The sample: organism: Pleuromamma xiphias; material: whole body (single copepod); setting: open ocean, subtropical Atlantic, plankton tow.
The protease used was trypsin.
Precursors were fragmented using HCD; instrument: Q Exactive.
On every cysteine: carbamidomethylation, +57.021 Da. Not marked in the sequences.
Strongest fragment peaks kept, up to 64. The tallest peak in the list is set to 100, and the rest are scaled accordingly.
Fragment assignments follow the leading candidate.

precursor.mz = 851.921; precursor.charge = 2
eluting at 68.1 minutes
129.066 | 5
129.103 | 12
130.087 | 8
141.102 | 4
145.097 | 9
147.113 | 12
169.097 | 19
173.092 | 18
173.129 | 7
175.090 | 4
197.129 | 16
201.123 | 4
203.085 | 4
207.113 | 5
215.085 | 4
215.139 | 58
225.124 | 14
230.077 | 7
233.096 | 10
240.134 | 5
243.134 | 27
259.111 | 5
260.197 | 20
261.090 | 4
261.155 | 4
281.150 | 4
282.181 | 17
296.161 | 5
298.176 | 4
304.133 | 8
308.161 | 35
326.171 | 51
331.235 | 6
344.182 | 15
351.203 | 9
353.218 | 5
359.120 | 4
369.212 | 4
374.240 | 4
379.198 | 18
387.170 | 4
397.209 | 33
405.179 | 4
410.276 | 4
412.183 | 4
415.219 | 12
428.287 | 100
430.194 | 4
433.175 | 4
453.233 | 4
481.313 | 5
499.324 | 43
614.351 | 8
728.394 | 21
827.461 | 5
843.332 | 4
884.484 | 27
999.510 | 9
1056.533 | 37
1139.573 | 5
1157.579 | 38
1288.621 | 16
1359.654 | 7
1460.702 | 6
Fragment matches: 147.113 y1, 260.197 y2, 331.235 y3, 428.287 y4, 499.324 y5, 614.351 y6, 728.394 y7, 827.461 y8, 884.484 y9, 999.510 y10, 1056.533 y11, 1157.579 y12, 1288.621 y13, 1359.654 y14, 1460.702 y15, 243.134 b2, 344.182 b3, 415.219 b4, 129.103 y1-H2O, 130.087 y1-NH3, 410.276 y4-H2O, 1139.573 y12-H2O, 225.124 b2-H2O, 326.171 b3-H2O, 397.209 b4-H2O, 215.139 a2, 141.102 internal AP-CO, 145.097 internal TA-CO, 169.097 internal AP, 173.092 internal TA, 173.129 internal VT-CO, 175.090 internal AM-CO, 201.123 internal VT, 203.085 internal AM, 215.085 internal MT-H2O, 230.077 internal ND, 233.096 internal MT, 240.134 internal APA, 282.181 internal PAL, 304.133 internal TAM, 353.218 internal APAL, 405.179 internal TAMT
Candidate peptides:
#1 E[Methyl]VTAMTGDGVNDAPALK | good, 90%
Modified residues: methylation on E1; Molecular formula: C71H119N19O27S; Backbone bonds with an ion: 15 of 16; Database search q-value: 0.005; Residues whose order the peaks leave open: E1-V2